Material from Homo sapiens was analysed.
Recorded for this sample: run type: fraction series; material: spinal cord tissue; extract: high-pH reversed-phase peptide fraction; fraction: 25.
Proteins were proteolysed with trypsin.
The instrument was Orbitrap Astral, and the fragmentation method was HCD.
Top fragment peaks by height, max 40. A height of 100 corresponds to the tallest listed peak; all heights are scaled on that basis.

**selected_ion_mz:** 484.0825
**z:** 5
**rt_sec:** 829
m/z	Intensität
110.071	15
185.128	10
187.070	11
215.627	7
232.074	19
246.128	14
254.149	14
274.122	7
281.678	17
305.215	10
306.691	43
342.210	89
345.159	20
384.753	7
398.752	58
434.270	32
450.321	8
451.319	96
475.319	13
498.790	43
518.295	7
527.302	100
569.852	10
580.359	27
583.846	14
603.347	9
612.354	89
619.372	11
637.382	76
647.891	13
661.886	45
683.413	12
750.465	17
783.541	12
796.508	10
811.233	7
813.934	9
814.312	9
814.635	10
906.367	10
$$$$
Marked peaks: 110.071: immonium H | 185.128: internal AL | 187.070: internal EG | 232.074: internal AC[Carbamidomethyl] | 246.128: internal C[Carbamidomethyl]I-CO | 274.122: internal C[Carbamidomethyl]I | 281.678: y2-H2O(2+) | 305.215: cleaved tag | 306.691: b3(2+) | 342.210: b4(2+) | 345.159: internal IAC[Carbamidomethyl] | 398.752: b5(2+) | 434.270: b6(2+) | 451.319: y1 | 475.319: b2 | 498.790: b7(2+) | 518.295: b8-H2O(2+) | 527.302: b8(2+) | 580.359: y2 | 583.846: b9(2+) | 603.347: b10-H2O(2+) | 612.354: b10(2+) | 619.372: y3-H2O | 637.382: y3 | 661.886: b11(2+) | 683.413: b4 | 750.465: y4
Peptide: [TMTpro]-VAHALAEGLGVIAC[Carbamidomethyl]IGEK[TMTpro]
Match probability: 99%
Modifications: a TMTpro tag on the N-terminus, carbamidomethylation on C14 and a TMTpro tag on K18
Calculated monoisotopic mass: 2415.3805 Da
Explained intensity: 88%
Species: Homo sapiens
Neutral mass: 2415.376 Da
Order not shown by the fragments: V1-A2, I12-C14